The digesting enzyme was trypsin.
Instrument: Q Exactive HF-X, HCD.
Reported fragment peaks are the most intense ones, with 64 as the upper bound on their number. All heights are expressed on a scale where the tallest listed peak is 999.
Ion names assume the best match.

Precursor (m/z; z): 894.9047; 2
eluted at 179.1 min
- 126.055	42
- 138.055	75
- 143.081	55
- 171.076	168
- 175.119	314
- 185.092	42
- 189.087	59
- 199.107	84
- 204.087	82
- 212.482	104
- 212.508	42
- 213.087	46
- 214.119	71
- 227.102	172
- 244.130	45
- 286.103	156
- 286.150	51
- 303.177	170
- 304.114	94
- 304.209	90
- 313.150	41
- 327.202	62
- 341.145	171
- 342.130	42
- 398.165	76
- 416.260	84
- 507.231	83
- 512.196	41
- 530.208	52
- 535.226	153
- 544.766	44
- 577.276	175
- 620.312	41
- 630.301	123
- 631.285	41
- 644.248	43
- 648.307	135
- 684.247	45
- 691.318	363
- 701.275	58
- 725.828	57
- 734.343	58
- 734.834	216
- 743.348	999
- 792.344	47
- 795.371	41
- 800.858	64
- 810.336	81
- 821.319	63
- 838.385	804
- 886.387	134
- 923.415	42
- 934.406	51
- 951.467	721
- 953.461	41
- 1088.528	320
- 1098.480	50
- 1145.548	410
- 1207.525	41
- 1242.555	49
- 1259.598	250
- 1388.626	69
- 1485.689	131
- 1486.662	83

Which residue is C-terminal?
Arginine [R].

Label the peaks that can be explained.
y1 +R 175.119
y2 +Q 303.177
y3 +I 416.260
y4 +C(cm) 577.276
y5 +N 691.318
y6 +F 838.385
y7 +L 951.467
y8 +H 1088.528
y8^2 544.766
y9 +G 1145.548
y10 +N 1259.598
y10^2 630.301
y11 +E 1388.626
y12 +P 1485.689
y12^2 743.348
y13^2 +D 800.858
b2 +ST 189.087
b3 +D 304.114
b5 +PE 530.208
b6 +N 644.248
b7 +G 701.275
b10 +HLF 1098.480
y2-NH3 286.150
y10-NH3 1242.555
y12-H2O^2 734.343
y12-NH3^2 734.834
y13-NH3^2 792.344
b2-H2O 171.076
b3-H2O 286.103
b5-H2O 512.196
b7-NH3 684.247
precursor-NH3^2 886.387
internal-DP-CO 185.092
internal-PE-CO 199.107
internal-DP 213.087
internal-PE 227.102
internal-PEN 341.145
internal-DPE 342.130
internal-PENG 398.165
internal-PENGH 535.226
internal-PENGHL 648.307

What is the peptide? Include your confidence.
STDPENGHLFNC(cm)IQR
Confidence: near certain